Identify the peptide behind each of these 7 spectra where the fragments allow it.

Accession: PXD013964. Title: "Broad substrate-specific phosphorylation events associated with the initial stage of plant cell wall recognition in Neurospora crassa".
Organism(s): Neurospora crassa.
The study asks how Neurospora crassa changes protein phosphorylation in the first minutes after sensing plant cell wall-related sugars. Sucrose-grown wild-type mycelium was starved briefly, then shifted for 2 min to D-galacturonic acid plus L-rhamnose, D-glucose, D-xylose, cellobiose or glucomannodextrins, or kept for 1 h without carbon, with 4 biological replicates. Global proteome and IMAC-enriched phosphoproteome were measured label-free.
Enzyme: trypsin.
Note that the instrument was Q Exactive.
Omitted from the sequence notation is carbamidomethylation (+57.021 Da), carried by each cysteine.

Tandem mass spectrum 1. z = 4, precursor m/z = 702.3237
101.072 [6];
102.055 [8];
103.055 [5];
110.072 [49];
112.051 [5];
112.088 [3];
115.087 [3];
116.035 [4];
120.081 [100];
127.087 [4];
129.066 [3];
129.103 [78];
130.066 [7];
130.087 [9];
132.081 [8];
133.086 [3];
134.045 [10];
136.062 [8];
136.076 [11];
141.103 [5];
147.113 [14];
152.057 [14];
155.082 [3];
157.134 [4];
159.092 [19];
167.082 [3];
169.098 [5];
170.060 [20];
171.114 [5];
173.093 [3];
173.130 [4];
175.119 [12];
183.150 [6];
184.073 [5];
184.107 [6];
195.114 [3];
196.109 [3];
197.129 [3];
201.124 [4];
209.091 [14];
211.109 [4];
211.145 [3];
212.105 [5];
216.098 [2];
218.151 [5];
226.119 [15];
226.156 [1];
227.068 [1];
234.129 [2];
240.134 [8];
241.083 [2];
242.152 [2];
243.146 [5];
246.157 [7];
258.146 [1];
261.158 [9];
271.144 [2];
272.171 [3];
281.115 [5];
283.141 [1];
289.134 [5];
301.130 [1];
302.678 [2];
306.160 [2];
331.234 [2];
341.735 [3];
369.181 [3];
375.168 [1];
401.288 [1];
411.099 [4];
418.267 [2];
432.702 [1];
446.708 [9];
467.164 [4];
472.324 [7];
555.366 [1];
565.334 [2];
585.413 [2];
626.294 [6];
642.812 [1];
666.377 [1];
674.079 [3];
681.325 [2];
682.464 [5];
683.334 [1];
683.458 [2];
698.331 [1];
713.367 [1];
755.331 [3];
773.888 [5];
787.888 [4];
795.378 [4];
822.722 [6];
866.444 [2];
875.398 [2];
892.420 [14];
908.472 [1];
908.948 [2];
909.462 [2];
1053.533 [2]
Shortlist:
1. NKGS[+79.9663]TESLRPKDEPSAHPNYQENK - 0.40
2. NKGSTESLRPKDEPS[+79.9663]AHPNYQENK - 0.25
3. NKGSTES[+79.9663]LRPKDEPSAHPNYQENK - 0.15
4. NKGST[+79.9663]ESLRPKDEPSAHPNYQENK - 0.10
The doubt is over which residue is modified.
Fragment annotation for the first candidate:
ion	m/z
y1	147.113
y2	261.158
y5	681.325
y6	795.378
y7	892.420
y7^2	446.708
y11^2	642.812
b2	243.146
b4	467.164
y1-H2O	129.103
y1-NH3	130.087
y7-NH3	875.398
y12-H2O^2	698.331
b2-NH3	226.119
b3-NH3	283.141
b4-H3PO4	369.181
b17-H3PO4^2	908.948
a3	272.171
int AHP	306.160
int PNY	375.168
Q immonium	101.072
E immonium	102.055
H immonium	110.072
R-NH3 immonium	112.088
Y immonium	136.076

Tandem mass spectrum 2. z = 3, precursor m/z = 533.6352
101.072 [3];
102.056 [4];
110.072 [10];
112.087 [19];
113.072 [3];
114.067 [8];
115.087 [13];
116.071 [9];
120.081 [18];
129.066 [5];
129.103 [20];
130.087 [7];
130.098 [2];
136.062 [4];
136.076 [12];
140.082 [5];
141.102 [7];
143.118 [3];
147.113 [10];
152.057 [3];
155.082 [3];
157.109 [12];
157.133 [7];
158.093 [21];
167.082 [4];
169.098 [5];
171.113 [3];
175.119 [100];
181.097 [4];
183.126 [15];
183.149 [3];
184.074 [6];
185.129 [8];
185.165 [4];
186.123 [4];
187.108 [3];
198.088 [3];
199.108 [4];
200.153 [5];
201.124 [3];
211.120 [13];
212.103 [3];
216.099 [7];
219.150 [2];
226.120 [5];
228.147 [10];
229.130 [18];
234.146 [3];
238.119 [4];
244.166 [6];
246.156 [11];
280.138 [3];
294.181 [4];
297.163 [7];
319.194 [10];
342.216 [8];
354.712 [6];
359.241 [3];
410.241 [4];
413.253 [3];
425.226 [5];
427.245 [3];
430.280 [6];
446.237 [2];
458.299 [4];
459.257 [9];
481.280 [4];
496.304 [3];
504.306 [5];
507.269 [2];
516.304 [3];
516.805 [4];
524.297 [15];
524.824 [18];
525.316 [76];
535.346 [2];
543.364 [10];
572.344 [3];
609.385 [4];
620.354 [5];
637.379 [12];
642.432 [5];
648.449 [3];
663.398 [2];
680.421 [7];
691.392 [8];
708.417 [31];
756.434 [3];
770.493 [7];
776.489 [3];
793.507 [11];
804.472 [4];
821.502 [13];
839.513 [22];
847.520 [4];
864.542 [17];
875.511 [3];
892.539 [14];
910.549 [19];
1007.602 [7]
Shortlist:
1. KIT[+79.9663]PILPPSIPQSK - 0.90
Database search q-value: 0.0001
Fragment annotation:
ion	m/z
y1	147.113
y2	234.146
y4	459.257
y5	572.344
y7	756.434
y8^2	427.245
b3^2	212.103
y1-H2O	129.103
y1-NH3	130.087
b6-H3PO4	648.449
Q immonium	101.072

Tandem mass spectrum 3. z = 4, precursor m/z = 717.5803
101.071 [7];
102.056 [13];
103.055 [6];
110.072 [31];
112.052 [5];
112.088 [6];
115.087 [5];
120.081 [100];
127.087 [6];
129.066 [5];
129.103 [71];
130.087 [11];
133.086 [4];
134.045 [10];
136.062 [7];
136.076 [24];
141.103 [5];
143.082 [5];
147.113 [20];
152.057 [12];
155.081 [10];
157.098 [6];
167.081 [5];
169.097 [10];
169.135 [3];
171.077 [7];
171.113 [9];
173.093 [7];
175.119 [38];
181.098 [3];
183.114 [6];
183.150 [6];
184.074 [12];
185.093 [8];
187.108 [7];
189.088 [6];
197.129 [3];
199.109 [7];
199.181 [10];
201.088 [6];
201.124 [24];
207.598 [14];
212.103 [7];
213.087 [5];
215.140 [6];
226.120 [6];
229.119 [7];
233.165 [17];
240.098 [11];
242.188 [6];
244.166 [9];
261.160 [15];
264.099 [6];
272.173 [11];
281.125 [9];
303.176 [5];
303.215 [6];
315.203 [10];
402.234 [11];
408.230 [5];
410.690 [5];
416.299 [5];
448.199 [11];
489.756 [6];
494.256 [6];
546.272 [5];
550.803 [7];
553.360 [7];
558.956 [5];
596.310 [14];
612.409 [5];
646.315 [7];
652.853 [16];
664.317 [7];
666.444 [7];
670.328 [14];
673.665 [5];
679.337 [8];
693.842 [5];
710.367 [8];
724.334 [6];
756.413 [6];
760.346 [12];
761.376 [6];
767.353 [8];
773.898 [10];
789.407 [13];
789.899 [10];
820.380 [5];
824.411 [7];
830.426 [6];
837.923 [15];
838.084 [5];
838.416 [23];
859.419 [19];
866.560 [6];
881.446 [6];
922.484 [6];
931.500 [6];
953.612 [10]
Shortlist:
1. STS[+79.9663]PSREHGSSPGTDITTNSSTRPATR - 0.50
2. STSPS[+79.9663]REHGSSPGTDITTNSSTRPATR - 0.15
3. STSPSREHGS[+79.9663]SPGTDITTNSSTRPATR - 0.10
4. STSPSREHGSS[+79.9663]PGTDITTNSSTRPATR - 0.05
5. another sequence or form - 0.20
The doubt is over which residue is modified.
Fragment annotation for the first candidate:
ion	m/z
y1	175.119
y11^2	596.310
y12^2	652.853
y13^2	710.367
y15^2	789.407
y16^2	837.923
y16^3	558.956
y17^2	881.446
y24^3	838.084
b2	189.088
b2-H2O	171.077
E immonium	102.056
H immonium	110.072
R-NH3 immonium	112.088

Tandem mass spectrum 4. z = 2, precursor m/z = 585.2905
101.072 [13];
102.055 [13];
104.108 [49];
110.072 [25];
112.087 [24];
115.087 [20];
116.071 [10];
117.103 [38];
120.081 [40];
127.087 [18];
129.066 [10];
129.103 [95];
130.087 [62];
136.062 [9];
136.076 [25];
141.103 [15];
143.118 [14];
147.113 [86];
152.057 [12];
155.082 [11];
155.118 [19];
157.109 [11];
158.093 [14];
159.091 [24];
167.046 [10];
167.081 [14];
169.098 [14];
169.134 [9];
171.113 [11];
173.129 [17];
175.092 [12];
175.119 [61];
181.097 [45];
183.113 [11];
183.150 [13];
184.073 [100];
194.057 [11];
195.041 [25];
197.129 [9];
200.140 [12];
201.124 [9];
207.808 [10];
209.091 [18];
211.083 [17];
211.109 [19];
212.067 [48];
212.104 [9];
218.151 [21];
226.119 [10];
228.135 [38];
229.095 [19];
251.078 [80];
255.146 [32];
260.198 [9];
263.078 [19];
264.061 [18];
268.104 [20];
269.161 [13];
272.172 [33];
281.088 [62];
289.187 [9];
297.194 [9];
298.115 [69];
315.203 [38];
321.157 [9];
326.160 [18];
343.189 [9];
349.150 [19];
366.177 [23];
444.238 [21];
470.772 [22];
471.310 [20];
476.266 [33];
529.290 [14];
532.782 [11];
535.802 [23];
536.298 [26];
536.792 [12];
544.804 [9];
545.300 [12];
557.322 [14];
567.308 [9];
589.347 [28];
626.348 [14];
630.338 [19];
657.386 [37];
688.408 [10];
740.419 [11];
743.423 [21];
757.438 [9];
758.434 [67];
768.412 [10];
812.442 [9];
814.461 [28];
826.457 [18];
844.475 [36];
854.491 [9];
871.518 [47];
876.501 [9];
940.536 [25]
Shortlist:
1. VQSS[+79.9663]VLGFPR - 0.85
2. VQS[+79.9663]SVLGFPR - 0.10
The doubt is over which residue is modified.
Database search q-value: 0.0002
Fragment annotation for the first candidate:
ion	m/z
y1	175.119
y2	272.172
y4	476.266
y5	589.347
y6	688.408
b2	228.135
y1-H2O	157.109
y1-NH3	158.093
y2-NH3	255.146
y7-H3PO4	757.438
y8-H3PO4	844.475
b2-NH3	211.109
a2	200.140
p-H3PO4^2	536.298
Q immonium	101.072
R-NH3 immonium	112.087
F immonium	120.081

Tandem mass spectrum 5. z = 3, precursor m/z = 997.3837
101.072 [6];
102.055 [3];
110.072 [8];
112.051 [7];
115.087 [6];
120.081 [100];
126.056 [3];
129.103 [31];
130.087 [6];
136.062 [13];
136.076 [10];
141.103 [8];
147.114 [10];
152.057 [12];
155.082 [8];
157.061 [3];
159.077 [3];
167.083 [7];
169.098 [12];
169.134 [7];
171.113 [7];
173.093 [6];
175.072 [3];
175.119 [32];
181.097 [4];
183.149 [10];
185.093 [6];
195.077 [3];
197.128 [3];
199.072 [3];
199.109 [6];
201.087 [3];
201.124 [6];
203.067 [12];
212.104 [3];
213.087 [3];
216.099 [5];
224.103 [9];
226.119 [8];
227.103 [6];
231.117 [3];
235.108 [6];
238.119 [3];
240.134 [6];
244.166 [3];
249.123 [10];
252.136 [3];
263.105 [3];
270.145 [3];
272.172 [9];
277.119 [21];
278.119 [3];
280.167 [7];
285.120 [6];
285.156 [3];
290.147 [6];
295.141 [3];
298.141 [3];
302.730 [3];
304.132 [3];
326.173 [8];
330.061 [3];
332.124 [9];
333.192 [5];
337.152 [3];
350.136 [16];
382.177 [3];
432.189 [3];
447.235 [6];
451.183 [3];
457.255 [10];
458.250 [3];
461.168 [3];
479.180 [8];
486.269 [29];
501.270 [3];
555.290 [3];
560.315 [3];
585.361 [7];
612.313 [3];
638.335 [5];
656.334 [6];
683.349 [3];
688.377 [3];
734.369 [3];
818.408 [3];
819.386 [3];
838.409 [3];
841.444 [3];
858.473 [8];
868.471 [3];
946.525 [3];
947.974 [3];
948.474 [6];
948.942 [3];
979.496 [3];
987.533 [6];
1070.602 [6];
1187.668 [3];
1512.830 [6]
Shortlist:
1. SDFEFNGLDDDKELT[+79.9663]DDEATS[+79.9663]PVDR - 0.85
2. another sequence or form - 0.15
Fragment annotation:
ion	m/z
y1	175.119
y2	290.147
y4	486.269
b2	203.067
b3	350.136
b4	479.180
y5-H3PO4	555.290
y6-H3PO4	656.334
b3-H2O	332.124
b4-H2O	461.168
a2	175.072
a4	451.183
int NGL	285.156
E immonium	102.055
F immonium	120.081

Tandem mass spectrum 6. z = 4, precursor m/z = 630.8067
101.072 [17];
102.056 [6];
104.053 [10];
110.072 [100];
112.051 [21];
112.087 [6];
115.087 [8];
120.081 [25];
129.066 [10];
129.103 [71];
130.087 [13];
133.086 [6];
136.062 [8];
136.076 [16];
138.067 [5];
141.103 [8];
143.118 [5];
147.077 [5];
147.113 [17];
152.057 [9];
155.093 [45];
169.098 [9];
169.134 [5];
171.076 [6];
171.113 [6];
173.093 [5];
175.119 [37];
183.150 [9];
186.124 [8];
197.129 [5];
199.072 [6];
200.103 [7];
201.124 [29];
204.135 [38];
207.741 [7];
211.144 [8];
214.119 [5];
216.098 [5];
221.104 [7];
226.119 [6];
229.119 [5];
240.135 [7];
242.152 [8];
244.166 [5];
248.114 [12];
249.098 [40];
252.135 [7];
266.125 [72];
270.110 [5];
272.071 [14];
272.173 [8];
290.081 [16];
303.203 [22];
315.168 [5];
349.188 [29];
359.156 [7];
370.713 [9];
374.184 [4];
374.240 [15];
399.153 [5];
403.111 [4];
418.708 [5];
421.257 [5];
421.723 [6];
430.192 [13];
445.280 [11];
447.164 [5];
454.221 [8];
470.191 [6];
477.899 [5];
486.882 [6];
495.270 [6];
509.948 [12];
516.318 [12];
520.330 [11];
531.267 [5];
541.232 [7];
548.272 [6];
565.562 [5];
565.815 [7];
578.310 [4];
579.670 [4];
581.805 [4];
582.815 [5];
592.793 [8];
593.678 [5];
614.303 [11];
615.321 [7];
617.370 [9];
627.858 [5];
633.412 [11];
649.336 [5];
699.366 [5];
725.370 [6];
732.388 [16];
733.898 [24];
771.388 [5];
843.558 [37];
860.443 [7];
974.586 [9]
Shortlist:
1. HQPPAT[+79.9663]PGREHTSALQDTAAAVGK - 0.75
2. HQPPATPGREHTS[+79.9663]ALQDTAAAVGK - 0.15
3. HQPPATPGREHT[+79.9663]SALQDTAAAVGK - 0.10
The doubt is over which residue is modified.
Fragment annotation for the first candidate:
ion	m/z
y1	147.113
y2	204.135
y3	303.203
y4	374.240
y5	445.280
y6	516.318
y7	617.370
y8	732.388
y9	860.443
b2	266.125
b5	531.267
b11^3	430.192
y1-H2O	129.103
y1-NH3	130.087
y2-H2O	186.124
y9-H2O^2	421.723
b2-H2O	248.114
b2-NH3	249.098
b6-H3PO4	614.303
int AAA	214.119
int AAV	242.152
int TAAA	315.168
int DTAA	359.156
int PPAT[+79.9663]	447.164
Q immonium	101.072
E immonium	102.056
H immonium	110.072
R-NH3 immonium	112.087

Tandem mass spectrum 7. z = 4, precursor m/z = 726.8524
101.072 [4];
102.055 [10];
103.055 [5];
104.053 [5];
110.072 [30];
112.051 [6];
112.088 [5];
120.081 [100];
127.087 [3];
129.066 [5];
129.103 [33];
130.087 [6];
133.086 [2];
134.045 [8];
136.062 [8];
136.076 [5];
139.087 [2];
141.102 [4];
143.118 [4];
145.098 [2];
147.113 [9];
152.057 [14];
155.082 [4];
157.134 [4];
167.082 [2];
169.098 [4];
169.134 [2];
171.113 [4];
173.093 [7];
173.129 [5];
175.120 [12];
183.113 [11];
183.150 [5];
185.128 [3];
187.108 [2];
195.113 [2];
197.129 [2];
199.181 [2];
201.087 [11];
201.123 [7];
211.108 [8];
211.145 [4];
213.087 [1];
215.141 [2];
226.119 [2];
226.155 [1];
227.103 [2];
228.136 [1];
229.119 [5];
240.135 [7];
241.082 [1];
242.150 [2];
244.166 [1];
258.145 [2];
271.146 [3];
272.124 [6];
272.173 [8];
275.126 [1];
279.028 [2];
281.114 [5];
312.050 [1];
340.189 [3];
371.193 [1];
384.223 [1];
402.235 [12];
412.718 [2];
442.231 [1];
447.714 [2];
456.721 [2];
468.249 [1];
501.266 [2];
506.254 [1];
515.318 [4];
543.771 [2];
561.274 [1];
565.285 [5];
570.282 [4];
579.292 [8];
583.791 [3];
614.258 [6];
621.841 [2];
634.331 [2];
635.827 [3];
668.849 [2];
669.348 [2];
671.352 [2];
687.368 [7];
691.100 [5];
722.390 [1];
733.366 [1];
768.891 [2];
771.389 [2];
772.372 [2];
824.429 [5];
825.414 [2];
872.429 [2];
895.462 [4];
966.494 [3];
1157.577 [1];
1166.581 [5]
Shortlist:
1. [+42.0106]-SVKEHHS[+79.9663]TVGAIAEAVAEAAHGDLPGTK - 0.50
2. [+42.0106]-SVKEHHST[+79.9663]VGAIAEAVAEAAHGDLPGTK - 0.35
3. [+42.0106]-S[+79.9663]VKEHHSTVGAIAEAVAEAAHGDLPGTK - 0.10
The doubt is over which residue is modified.
Fragment annotation for the first candidate:
ion	m/z
y1	147.113
y4	402.235
y5	515.318
y7	687.368
y8	824.429
y8^2	412.718
y9	895.462
y10	966.494
y12	1166.581
y12^2	583.791
y14^2	668.849
y15^2	733.366
y16^2	768.891
b2	229.119
y1-H2O	129.103
y1-NH3	130.087
y4-H2O	384.223
y7-H2O	669.348
b2-H2O	211.108
b3-NH3	340.189
b4-H2O	468.249
b10-H3PO4^2	543.771
b11-H3PO4	1157.577
b11-H3PO4^2	579.292
b12-H3PO4^2	635.827
b13-H3PO4^2	671.352
b15-H3PO4^2	771.389
a1	102.055
a2	201.123
int VGA	228.136
int TVG-H2O	240.135
int GAI	242.150
int TVG	258.145
int AEA	272.124
int AEAV	371.193
H immonium	110.072